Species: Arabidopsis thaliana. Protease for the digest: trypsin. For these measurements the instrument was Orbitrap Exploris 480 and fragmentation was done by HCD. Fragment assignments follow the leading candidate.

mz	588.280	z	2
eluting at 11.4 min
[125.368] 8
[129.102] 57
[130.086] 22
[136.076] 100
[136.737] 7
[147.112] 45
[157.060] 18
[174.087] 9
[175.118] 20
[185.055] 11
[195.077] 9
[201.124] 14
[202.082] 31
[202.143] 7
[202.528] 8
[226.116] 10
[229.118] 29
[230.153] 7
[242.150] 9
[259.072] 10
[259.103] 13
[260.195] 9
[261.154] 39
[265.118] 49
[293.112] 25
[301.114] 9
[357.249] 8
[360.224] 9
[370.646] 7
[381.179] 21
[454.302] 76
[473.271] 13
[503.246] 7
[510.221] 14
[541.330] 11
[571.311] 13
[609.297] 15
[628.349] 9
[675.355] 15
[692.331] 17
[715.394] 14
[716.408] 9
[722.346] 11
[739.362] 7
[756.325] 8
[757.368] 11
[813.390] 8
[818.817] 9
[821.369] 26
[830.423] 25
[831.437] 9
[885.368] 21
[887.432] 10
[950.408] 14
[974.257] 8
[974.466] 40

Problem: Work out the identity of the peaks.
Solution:
147.112 y1+
260.195 y2+
357.249 y3+
454.302 y4+
541.330 y5+
715.394 y7+
830.423 y8+
974.466 y10+
202.082 b2+
259.103 b3+
129.102 y1-H2O+
130.086 y1-NH3+
813.390 y8-NH3+
185.055 b2-NH3+
174.087 a2+

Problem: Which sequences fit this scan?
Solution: SNGSDSSSPPIK (prob. 0.99)
Likely also present: YEEM(+15.99)VESM(+15.99)K, charge 2, m/z 589.24; its peaks: b2+ 293.112, y3+ 381.179, y4+ 510.221, y6+ 756.325, y7+ 885.368